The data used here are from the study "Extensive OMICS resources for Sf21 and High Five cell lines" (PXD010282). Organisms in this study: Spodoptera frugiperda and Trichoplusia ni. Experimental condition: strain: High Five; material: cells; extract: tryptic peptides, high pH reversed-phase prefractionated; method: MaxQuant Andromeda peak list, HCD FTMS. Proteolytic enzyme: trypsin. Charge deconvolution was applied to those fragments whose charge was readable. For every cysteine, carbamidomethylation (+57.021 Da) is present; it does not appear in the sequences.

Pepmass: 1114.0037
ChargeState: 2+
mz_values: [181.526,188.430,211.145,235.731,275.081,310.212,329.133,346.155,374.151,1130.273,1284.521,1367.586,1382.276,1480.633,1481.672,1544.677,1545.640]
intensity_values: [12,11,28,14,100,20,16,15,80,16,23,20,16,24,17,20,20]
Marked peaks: 1284.52 y(11) | 1544.68 y(13) +LM[Oxidation] | 275.08 b(2) +CN | 374.15 b(3) +V | 346.16 a(3) | 211.15 int. PL | 310.21 int. VPL
Leading candidate: CNVPLVLM[Oxidation]NSFNTDDDTQK
Estimated confidence: about even, 60%
Alternatives: none of these, about even, 40%
Measured neutral mass: 2225.993 Da